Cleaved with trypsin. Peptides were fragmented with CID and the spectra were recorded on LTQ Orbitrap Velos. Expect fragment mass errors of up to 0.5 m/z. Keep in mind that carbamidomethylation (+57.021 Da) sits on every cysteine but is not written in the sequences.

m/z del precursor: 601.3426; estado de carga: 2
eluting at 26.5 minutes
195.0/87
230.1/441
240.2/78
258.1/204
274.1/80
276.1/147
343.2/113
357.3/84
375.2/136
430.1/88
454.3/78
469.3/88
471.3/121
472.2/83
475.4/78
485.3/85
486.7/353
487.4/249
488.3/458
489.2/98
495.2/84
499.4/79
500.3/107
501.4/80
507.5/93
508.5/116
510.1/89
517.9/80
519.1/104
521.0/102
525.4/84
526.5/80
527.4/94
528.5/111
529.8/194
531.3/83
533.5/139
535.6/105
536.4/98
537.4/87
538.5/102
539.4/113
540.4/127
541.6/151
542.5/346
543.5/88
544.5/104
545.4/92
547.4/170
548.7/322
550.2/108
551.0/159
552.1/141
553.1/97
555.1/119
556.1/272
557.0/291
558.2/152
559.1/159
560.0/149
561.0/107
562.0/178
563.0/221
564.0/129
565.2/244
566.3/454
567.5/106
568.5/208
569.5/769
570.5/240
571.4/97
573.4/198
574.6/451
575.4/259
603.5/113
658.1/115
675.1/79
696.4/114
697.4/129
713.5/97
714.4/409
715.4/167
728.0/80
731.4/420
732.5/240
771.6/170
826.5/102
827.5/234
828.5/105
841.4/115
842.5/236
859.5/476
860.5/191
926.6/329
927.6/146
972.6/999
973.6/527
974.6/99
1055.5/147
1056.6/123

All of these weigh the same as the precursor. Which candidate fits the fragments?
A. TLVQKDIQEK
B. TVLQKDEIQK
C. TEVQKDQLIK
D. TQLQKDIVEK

The answer is D.

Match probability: 99%
Labelled peaks: b2+ (230.1), y2-H2O+ (258.1), y2+ (276.1), b3+ (343.2), y3-H2O+ or y6-H2O++ (357.3), y3+ (375.2), b4-NH3+ (454.3), b4+ (471.3), y4+ (488.3), y4+ isotope (489.2), y5+ (603.5), b6-H2O+ (696.4), b6+ (714.4), b6+ isotope (715.4), y6+ (731.4), y6+ isotope (732.5), b7+ (827.5), b7+ isotope (828.5), y7-NH3+ (842.5), y7+ (859.5), y7+ isotope (860.5), b8+ (926.6), b8+ isotope (927.6), y8+ (972.6), y8+ isotope (973.6), b9+ (1055.5), b9+ isotope (1056.6)